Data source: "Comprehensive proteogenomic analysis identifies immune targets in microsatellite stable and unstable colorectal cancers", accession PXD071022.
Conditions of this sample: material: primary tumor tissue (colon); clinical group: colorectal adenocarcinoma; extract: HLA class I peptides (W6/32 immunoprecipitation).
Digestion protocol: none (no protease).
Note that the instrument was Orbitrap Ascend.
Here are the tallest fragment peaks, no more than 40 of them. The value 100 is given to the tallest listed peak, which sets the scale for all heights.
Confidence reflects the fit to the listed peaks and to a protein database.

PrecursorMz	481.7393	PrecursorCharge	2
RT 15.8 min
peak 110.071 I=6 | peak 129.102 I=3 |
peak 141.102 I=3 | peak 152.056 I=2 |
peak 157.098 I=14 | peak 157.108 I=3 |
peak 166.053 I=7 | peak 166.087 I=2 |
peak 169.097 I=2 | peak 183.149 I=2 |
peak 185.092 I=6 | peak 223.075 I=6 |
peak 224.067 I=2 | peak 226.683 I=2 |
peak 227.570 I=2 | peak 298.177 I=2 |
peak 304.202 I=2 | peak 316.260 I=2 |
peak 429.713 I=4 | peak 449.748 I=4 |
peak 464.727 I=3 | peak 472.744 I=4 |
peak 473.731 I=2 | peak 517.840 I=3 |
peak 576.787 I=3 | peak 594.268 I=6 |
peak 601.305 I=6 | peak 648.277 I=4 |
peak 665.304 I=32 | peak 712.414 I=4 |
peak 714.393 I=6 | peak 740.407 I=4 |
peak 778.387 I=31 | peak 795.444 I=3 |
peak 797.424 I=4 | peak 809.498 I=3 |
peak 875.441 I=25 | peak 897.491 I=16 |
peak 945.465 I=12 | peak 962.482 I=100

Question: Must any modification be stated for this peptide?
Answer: Yes, this peptide has oxidation on M9.

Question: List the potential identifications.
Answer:
- SPLARSQGM[+15.9949], confident

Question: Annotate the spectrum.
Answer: y6 at 665.304; y7 at 778.387; y8 at 875.441; a2 at 157.098; y1 at 166.053; y5 at 594.268; b2 at 185.092; y7-CH4SO at 714.393; y6-CH4SO at 601.305; y2 at 223.075; b8 at 797.424; y6-NH3 at 648.277; a7 at 712.414; b7 at 740.407; y8-NH3 2+ at 429.713; b3 at 298.177

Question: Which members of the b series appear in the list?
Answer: b2, b3, b7 and b8.

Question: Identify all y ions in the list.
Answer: y1, y2, y5, y6, y7 and y8.

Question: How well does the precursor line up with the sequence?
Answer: Against the calculated m/z of 481.7398, the error is -1.1 ppm.

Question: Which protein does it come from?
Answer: Major facilitator superfamily domain-containing protein 10 (MFSD10, Q14728), residues 169 to 177.